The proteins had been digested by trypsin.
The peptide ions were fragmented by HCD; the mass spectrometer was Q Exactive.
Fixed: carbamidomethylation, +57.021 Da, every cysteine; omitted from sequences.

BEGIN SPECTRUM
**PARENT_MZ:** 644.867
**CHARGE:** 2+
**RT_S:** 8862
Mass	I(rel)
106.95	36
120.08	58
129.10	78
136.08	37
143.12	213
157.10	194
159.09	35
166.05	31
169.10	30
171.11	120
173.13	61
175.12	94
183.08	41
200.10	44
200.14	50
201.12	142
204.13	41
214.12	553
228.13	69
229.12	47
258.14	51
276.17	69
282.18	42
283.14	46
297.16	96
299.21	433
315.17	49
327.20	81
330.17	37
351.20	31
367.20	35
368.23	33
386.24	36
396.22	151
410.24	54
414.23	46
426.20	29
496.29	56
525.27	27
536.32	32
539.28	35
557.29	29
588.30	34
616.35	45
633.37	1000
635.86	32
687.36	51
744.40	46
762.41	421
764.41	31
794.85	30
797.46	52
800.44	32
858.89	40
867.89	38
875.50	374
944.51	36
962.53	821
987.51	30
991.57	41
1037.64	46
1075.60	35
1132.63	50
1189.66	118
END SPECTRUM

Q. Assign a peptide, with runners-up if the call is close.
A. VGGLSLEPFLTR
Match confidence: 0.99

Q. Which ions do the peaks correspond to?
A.
imm. F 120.08
a2 129.10
int GL-CO 143.12
b2 157.10
int GL 171.11
int LS-CO 173.13
y1 175.12
int LS 201.12
b3 214.12
int GGL 228.13
int GLS 258.14
y2 276.17
a4 299.21
int GGLS 315.17
b4 327.20
int SLE 330.17
a5 386.24
b5-H2O 396.22
b5 414.23
y4 536.32
y5-NH3 616.35
y5 633.37
prec-H2O++ 635.86
y6-H2O 744.40
y6 762.41
y7 875.50
y8-H2O 944.51
y8 962.53
y10 1132.63
y11 1189.66

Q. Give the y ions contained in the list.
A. y1, y2, y4, y5, y6, y7, y8, y10 and y11.

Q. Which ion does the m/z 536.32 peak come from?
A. m/z 536.32 corresponds to y4, i.e. the last 4 residues (FLTR), charge 1+.